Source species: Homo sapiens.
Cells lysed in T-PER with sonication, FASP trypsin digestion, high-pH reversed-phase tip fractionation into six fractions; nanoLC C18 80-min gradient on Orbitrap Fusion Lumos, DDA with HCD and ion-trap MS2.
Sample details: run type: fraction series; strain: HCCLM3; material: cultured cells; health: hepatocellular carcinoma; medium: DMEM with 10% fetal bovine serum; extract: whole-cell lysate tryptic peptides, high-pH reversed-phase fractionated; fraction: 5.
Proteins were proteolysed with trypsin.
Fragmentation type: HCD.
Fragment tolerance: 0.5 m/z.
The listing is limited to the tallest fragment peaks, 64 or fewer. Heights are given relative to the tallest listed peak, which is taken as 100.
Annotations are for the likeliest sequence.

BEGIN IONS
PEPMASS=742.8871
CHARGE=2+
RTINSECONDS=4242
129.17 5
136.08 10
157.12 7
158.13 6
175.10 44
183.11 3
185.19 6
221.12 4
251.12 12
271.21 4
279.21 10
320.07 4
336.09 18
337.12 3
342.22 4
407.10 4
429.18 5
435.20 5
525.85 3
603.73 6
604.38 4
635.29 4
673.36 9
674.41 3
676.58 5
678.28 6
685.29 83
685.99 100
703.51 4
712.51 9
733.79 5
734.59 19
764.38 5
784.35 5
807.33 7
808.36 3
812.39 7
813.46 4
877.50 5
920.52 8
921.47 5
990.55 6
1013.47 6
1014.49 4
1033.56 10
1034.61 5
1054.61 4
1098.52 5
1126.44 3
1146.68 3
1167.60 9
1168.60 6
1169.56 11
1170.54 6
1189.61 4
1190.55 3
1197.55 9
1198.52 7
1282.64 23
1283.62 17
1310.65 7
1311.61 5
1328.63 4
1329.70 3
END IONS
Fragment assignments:
  175.10 y1 +R
  673.36 y7
  525.85 y10(2+) +LLE[+21.9819]
  685.29 y13(2+) +YGV
  279.21 b2 +DY
  336.09 b3 +G
  435.20 b4 +V
  812.39 b7 +LLE[+21.9819]
  1013.47 b10 +GSG
  1126.44 b11 +L
  1197.55 b12 +A
  1310.65 b13 +L
  157.12 y1-H2O
  271.21 y2-NH3
  342.22 y3-NH3
  807.33 y8-NH3
  920.52 y9-NH3
  1033.56 y10-NH3
  1189.61 y12-NH3
  251.12 a2
  407.10 a4
  784.35 a7
  1098.52 a11
  1169.56 a12
  1282.64 a13
  136.08 imm(Y)
  674.41 y7 isotope
  808.36 y8-NH3 isotope
  813.46 b7 isotope
  921.47 y9-NH3 isotope
  1014.49 b10 isotope
  1034.61 y10-NH3 isotope
  1190.55 y12-NH3 isotope
  1198.52 b12 isotope
  1311.61 b13 isotope
Potential peptides:
#1 DYGVLLEGSGLALR with a sodium ion in place of a proton (+21.982 Da) (unlocalised)	90%
Organism: Homo sapiens